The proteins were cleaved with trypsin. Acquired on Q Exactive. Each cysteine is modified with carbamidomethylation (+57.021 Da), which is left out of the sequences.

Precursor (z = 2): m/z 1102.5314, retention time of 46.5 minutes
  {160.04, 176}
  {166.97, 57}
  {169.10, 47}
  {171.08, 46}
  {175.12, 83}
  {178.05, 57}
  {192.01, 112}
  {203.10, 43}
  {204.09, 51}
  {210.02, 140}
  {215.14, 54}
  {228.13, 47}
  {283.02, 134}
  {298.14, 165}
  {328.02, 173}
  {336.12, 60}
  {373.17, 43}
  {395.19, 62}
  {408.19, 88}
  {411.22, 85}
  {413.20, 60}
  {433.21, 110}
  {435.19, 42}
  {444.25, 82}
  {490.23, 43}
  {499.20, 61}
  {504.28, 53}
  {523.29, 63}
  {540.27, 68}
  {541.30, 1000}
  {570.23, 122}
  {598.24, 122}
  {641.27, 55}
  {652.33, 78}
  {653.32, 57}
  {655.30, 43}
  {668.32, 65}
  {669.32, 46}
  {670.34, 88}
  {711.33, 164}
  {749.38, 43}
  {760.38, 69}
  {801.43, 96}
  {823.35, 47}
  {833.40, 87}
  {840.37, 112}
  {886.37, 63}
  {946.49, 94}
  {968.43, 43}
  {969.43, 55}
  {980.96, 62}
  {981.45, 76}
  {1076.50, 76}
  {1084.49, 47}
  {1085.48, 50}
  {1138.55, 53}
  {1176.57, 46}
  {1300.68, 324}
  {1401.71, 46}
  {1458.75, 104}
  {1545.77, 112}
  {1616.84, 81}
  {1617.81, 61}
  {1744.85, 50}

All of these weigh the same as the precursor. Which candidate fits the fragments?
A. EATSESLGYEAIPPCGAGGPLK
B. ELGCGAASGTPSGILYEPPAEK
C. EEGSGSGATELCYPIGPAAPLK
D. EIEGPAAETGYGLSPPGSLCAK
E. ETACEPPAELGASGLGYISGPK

B, that is, ELGCGAASGTPSGILYEPPAEK.

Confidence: very strong, 99%
Assigned peaks: 169.10 = int PA | 215.14 = a2 | 298.14 = int PAE | 395.19 = int EPPA | 444.25 = y4 | 499.20 = b5-H2O | 523.29 = y5-H2O | 541.30 = y5 | 570.23 = b6-H2O | 641.27 = b7-H2O | 652.33 = y6-H2O | 653.32 = y6-NH3 | 670.34 = y6 | 833.40 = y7 | 886.37 = b10-H2O | 946.49 = y8 | 981.45 = y20²⁺ | 1300.68 = y12 | 1401.71 = y13 | 1458.75 = y14 | 1545.77 = y15 | 1616.84 = y16 | 1744.85 = y18